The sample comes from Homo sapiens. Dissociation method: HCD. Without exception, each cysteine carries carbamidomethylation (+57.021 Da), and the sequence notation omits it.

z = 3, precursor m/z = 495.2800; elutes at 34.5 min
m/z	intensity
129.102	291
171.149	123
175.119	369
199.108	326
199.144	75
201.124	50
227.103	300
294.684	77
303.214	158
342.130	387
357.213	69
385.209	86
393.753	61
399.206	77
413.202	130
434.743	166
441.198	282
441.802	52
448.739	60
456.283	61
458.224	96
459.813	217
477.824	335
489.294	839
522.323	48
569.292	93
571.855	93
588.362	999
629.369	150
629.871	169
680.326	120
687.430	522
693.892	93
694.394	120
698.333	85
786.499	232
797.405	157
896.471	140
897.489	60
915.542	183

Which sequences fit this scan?
PEDVKEVVVWKR
Posterior probability: 0.99

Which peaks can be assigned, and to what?
175.119 y1, 303.214 y2, 489.294 y3, 588.362 y4, 294.684 y4²⁺, 687.430 y5, 786.499 y6, 393.753 y6²⁺, 915.542 y7, 522.323 y8²⁺, 571.855 y9²⁺, 629.369 y10²⁺, 693.892 y11²⁺, 227.103 b2, 342.130 b3, 441.198 b4, 569.292 b5, 698.333 b6, 797.405 b7, 399.206 b7²⁺, 896.471 b8, 448.739 b8²⁺, 680.326 b6-H2O, 199.108 a2, 413.202 a4, 171.149 int VV-CO, 199.144 int VV, 357.213 int VKE, 456.283 int VKEV, 629.871 y10²⁺ M+1, 694.394 y11²⁺ M+1

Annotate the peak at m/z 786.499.
For m/z 786.499, the assignment is y6: the last 6 residues (VVVWKR), charge 1+.

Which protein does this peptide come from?
Sorting nexin-15 (SNX15, Q9NRS6), residues 40 to 51.

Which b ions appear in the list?
b2, b3, b4, b5, b6, b7 and b8.